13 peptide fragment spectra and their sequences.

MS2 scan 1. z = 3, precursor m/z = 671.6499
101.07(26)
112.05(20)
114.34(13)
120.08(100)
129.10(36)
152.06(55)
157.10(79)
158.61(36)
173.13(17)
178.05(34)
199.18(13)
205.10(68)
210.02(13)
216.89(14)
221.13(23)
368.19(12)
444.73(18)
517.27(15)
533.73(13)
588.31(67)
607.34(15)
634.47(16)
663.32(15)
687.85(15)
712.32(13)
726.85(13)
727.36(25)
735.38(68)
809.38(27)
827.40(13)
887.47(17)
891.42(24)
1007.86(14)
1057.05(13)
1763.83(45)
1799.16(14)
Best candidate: TMQEAPKYDDVFAEVNR (0.90)
Modified residues: none
Order not fixed by the main ion series: T1-A5, P6-V11, E14-R17
Fragment ions:
y4	517.27
y5	588.31
y6	735.38
y6 2+	368.19
y12 2+	726.85
y15-NH3	1763.83
a2	205.10
immonium Q	101.07
immonium F	120.08

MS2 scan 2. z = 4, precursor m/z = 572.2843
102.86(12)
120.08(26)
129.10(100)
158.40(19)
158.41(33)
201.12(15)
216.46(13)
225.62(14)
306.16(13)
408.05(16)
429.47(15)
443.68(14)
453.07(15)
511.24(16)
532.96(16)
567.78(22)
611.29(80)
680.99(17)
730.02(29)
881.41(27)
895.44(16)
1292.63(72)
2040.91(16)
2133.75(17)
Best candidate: VFERDSFLASLTEAEREMR (0.90)
Modified residues: none
Order not fixed by the main ion series: V1-F7, T12-E17, M18-R19
Fragment ions:
y2	306.16
y8 2+	511.24
y9 2+	567.78
y10 2+	611.29
y11	1292.63
b7	881.41
internal SL	201.12
immonium F	120.08

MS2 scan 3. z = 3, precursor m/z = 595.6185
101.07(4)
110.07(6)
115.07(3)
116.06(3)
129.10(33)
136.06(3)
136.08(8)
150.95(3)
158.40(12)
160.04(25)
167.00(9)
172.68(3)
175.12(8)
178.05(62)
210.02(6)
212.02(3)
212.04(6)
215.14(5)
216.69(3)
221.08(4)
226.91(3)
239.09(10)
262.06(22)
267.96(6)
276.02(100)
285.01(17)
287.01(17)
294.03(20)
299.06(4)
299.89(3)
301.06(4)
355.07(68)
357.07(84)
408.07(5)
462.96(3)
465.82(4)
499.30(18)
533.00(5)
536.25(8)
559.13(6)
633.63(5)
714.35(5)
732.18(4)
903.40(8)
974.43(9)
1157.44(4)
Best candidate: QAMIAAGAPADC[+57.0215]EPQVR (0.90)
Modified residues: carbamidomethylation on C12
Order not fixed by the main ion series: Q1-A8, D11-E13, P14-V16
Fragment ions:
y1	175.12
y4	499.30
y7	903.40
y8	974.43
y9 2+	536.25
b8	714.35
a1	101.07

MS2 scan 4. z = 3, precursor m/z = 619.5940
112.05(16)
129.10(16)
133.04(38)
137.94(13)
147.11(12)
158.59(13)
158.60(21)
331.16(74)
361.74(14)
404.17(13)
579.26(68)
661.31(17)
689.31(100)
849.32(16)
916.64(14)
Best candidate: SC[+57.0215]REGVC[+57.0215]GSDGLNM[+15.9949]NGK (0.90)
Modified residues: carbamidomethylation on C2, carbamidomethylation on C7 and oxidation on M14
Order not fixed by the main ion series: S1-R3, E4-V6, C7-L12, N13-G16
Fragment ions:
y1	147.11
y5	579.26
b3	404.17
b6	689.31
y1-H2O	129.10
a6	661.31
immonium C(cam)	133.04

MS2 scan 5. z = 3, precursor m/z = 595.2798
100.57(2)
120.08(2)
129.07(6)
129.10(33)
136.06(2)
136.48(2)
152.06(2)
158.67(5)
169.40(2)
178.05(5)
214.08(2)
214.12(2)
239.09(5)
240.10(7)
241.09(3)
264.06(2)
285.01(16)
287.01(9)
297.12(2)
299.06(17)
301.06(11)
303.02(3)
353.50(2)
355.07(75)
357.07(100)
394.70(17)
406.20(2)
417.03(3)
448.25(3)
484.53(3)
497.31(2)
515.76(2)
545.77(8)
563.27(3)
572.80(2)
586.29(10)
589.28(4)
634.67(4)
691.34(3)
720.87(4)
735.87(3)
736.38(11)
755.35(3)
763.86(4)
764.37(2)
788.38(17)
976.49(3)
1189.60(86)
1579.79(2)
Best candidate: EQGFYEKNPGADTATR (0.90)
Modified residues: none
Order not fixed by the main ion series: E1-Q2, G3-E6, K7-N8, G10-A11, T13-R16
Fragment ions:
y4	448.25
y5	563.27
y7	691.34
y8	788.38
y8 2+	394.70
y10 2+	515.76
y14 2+	763.86
y14-NH3 2+	755.35
b2-H2O	240.10
b3-H2O	297.12
precursor-H2O 3+	589.28
immonium F	120.08

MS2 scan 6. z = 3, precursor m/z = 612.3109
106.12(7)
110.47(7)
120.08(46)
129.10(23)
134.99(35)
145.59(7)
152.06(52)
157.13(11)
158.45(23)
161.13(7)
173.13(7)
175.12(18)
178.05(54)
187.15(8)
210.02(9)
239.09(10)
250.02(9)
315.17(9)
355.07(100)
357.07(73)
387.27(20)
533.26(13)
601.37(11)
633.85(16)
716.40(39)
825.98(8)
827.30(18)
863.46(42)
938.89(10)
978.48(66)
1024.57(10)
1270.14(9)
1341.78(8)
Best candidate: EKDGNITVDFDDVVIR (0.90)
Modified residues: none
Order not fixed by the main ion series: E1-V8, D12-V13, V14-I15
Fragment ions:
y1	175.12
y3	387.27
y5	601.37
y6	716.40
y7	863.46
y8	978.48
immonium F	120.08

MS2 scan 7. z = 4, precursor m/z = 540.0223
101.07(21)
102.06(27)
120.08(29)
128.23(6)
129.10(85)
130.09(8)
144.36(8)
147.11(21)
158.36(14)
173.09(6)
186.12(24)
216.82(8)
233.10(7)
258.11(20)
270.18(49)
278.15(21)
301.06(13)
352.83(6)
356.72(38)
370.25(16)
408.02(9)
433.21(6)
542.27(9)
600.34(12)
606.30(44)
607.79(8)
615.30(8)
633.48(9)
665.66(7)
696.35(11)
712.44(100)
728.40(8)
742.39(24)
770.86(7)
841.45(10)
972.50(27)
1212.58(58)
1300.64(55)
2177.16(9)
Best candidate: AGKITEQEAQEMVDHLVMK (0.99)
Modified residues: none
Order not fixed by the main ion series: A1-I4, T5-E6, Q10-E11, D14-V17
Fragment ions:
y1	147.11
y2	278.15
y6	742.39
y7	841.45
y8	972.50
y10 2+	615.30
y11	1300.64
b4	370.25
b6	600.34
b7	728.40
y1-H2O	129.10
y1-NH3	130.09
y9-H2O 2+	542.27
y10-NH3	1212.58
y10-H2O 2+	606.30
y13-NH3 2+	770.86
b3-H2O 2+	120.08
a2	101.07
internal GK	186.12
internal EQ	258.11
immonium E	102.06

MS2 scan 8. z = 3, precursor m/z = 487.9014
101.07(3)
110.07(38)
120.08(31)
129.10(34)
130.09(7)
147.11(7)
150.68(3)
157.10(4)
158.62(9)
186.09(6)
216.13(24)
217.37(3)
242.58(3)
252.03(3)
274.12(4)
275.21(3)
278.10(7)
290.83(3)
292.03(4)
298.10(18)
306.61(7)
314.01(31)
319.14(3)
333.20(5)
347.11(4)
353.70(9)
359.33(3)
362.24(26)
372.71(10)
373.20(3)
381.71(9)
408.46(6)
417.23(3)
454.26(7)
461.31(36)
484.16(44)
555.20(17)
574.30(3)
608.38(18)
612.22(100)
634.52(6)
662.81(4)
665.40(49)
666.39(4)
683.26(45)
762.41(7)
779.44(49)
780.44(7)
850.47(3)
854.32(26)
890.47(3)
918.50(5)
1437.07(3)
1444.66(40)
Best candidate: HC[+57.0215]ADAGANGFVSKK (0.99)
Modified residues: carbamidomethylation on C2
Order not fixed by the main ion series: A3-D4
Fragment ions:
y1	147.11
y2	275.21
y3	362.24
y4	461.31
y5	608.38
y6	665.40
y6 2+	333.20
y7	779.44
y8	850.47
y9 2+	454.26
y13 2+	662.81
b2	298.10
b4	484.16
b4 2+	242.58
b5	555.20
b5 2+	278.10
b6	612.22
b6 2+	306.61
b7	683.26
b9	854.32
y1-H2O	129.10
y1-NH3	130.09
y7-NH3	762.41
y7-NH3 2+	381.71
y8-NH3 2+	417.23
y9-NH3	890.47
internal AN	186.09
internal SK	216.13
internal NGF	319.14
immonium H	110.07
immonium F	120.08

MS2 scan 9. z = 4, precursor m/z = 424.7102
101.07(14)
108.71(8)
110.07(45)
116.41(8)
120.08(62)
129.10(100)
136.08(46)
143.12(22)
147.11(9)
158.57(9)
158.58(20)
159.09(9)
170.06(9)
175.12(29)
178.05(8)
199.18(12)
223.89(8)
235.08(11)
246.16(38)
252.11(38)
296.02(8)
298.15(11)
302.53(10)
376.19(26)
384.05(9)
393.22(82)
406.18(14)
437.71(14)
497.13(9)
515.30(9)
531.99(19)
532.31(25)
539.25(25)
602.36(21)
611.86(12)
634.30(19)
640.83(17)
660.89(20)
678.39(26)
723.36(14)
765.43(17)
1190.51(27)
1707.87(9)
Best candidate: NHPGVMTHVC[+57.0215]GLFAR (0.99)
Modified residues: carbamidomethylation on C10
Order not fixed by the main ion series: N1-H2, P3-G4, V5-H8, C10-G11
Fragment ions:
y1	175.12
y2	246.16
y3	393.22
y6	723.36
b2	252.11
b4	406.18
b8 2+	437.71
b11	1190.51
y3-NH3	376.19
b2-NH3	235.08
immonium H	110.07
immonium F	120.08

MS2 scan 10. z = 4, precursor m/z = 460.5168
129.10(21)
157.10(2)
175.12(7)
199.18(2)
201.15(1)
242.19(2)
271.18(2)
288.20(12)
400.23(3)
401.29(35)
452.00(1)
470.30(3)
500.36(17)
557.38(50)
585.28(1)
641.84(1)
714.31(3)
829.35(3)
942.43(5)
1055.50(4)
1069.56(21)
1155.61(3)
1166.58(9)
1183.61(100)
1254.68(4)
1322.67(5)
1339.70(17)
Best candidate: KLLDEGRAGENVGVLLR (0.99)
Modified residues: none
Order not fixed by the main ion series: K1-L2, L3-D4, E5-E10
Fragment ions:
y1	175.12
y2	288.20
y3	401.29
y3 2+	201.15
y4	500.36
y5	557.38
b2	242.19
b4	470.30
b10	1069.56
b11	1183.61
b12 2+	641.84
b13	1339.70
y2-NH3	271.18
b11-NH3	1166.58
b13-NH3	1322.67
a11	1155.61
internal VG-CO	129.10
internal VG	157.10

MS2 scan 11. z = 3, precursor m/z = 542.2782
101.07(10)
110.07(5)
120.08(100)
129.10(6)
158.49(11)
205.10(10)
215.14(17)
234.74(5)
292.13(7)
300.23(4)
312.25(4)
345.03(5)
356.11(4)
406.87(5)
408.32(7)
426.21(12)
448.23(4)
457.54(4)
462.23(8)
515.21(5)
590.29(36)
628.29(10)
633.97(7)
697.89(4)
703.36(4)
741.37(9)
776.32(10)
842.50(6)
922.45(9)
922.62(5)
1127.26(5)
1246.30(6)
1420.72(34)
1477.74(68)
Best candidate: FGGGNRYGLIGANGSGK (0.90)
Modified residues: none
Order not fixed by the main ion series: G3-L9, G11-A12, N13-K17
Fragment ions:
y5	462.23
y7	590.29
y8	703.36
y15	1420.72
y16	1477.74
b2	205.10
b9	922.45
y1-H2O	129.10
immonium F	120.08

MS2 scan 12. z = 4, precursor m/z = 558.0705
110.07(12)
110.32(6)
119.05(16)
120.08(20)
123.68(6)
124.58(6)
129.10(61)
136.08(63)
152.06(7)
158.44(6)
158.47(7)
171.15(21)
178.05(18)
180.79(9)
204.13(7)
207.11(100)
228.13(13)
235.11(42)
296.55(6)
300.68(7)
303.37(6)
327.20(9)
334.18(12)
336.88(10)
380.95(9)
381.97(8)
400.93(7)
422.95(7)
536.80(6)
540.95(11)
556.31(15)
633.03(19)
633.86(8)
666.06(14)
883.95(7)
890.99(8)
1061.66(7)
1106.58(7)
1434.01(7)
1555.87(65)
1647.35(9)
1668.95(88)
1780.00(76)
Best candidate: AYVVQLGALKNADKVNEIVGK (0.90)
Modified residues: none
Order not fixed by the main ion series: A1-Y2, V4-Q5, G7-N11, A12-V19, G20-K21
Fragment ions:
y2	204.13
y10 2+	536.80
y15	1555.87
y16	1668.95
b2	235.11
b3	334.18
y1-H2O	129.10
y17-NH3	1780.00
a2	207.11
internal VQ	228.13
internal VVQ	327.20
immonium Y	136.08

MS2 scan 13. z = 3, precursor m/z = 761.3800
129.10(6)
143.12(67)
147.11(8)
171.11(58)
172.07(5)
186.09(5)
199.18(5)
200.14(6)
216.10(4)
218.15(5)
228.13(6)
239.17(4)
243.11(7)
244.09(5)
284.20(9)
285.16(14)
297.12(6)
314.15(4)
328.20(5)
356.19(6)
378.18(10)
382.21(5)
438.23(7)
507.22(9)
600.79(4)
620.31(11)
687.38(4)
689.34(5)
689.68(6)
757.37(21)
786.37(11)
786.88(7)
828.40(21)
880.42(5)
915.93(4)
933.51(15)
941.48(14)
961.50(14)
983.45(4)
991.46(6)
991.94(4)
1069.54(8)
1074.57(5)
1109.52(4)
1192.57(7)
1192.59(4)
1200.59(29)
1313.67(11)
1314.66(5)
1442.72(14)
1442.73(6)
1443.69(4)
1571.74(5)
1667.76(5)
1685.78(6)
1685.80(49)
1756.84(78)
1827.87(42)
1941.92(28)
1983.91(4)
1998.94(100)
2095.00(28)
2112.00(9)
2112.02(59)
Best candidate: AVLGNAANEEIMQLAHLEC[+57.0215]AK (0.99)
Modified residues: carbamidomethylation on C19
Order not fixed by the main ion series: A1-V2, N8-E9
Fragment ions:
y1	147.11
y2	218.15
y3	378.18
y4	507.22
y5	620.31
y6	757.37
y7	828.40
y8	941.48
y9	1069.54
y10	1200.59
y10 2+	600.79
y11	1313.67
y12	1442.72
y14	1685.80
y15	1756.84
y16	1827.87
y17	1941.92
y18	1998.94
y19	2112.02
b2	171.11
b3	284.20
y1-H2O	129.10
y2-H2O	200.14
y18-NH3 2+	991.46
y19-NH3	2095.00
b5-NH3	438.23
a2	143.12
internal GN	172.07
internal NA	186.09
internal NE-CO	216.10
internal GNA	243.11
internal NE	244.09
internal LGN	285.16
internal GNAA	314.15
internal LGNA	356.19

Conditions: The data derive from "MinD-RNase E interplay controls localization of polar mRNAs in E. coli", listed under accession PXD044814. Source organism: Escherichia coli. Minicells purified and lysed; anti-GFP pull-down of MS2-GFP-bound mRNA-protein complexes; on-bead trypsin digestion, C18 stage tips; nano-UPLC (Easy-nLC1000) 240-min gradient on Q Exactive Plus, HCD; MaxQuant/Perseus analysis. Enzyme: trypsin. Tandem mass spectra were obtained on Q Exactive Plus. These are deconvoluted peaks, so an ion of higher charge, the precursor included, can appear at its 1+ m/z.